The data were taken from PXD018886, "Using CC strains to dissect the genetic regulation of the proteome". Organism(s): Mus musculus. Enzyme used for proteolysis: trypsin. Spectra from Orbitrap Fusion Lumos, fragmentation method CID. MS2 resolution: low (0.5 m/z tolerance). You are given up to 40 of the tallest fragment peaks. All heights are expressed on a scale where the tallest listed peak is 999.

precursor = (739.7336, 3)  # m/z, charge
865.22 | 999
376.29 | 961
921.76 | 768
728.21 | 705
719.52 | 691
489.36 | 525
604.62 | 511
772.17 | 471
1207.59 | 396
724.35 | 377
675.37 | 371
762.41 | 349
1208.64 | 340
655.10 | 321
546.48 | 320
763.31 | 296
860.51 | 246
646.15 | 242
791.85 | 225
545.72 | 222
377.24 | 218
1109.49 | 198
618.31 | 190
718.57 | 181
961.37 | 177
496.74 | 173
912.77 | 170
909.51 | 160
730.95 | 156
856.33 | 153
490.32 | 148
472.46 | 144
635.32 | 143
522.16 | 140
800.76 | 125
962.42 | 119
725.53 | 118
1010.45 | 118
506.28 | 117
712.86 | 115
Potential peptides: {"(tmt)-NTNSTLTFVTM(ox)SGELK(tmt)": "99%"}
Calculated monoisotopic mass: 2216.1764 Da
Share of listed intensity explained: 77%
Bonds covered: 11 of 15
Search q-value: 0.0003
Protein match: Phenazine biosynthesis-like domain-containing protein 2 (Pbld2, Q9CXN7)
Location: 96-111
Species: Mus musculus
Measured neutral mass: 2216.179 Da
Order taken from the database: N1-S4, T5-L6
Peaks accounted for:
865.22 | 999 [b14++]
376.29 | 961 [y1]
921.76 | 768 [b15++]
728.21 | 705 [b11++]
719.52 | 691 [b11-H2O++]
489.36 | 525 [y2]
604.62 | 511 [b9++]
772.17 | 471 [b12++]
1207.59 | 396 [b9]
724.35 | 377 [?]
675.37 | 371 [y4]
762.41 | 349 [y5]
1208.64 | 340 [b9 M+1]
655.10 | 321 [b10++]
546.48 | 320 [?]
763.31 | 296 [?]
860.51 | 246 [b6]
646.15 | 242 [b4]
791.85 | 225 [?]
545.72 | 222 [b8-H2O++]
377.24 | 218 [y1 M+1]
1109.49 | 198 [y8]
618.31 | 190 [y3]
718.57 | 181 [?]
961.37 | 177 [b7]
496.74 | 173 [?]
912.77 | 170 [?]
909.51 | 160 [y6]
730.95 | 156 [?]
856.33 | 153 [?]
490.32 | 148 [y2 M+1]
472.46 | 144 [?]
635.32 | 143 [?]
522.16 | 140 [?]
800.76 | 125 [b13++]
962.42 | 119 [b7 M+1]
725.53 | 118 [?]
1010.45 | 118 [y7]
506.28 | 117 [?]
712.86 | 115 [?]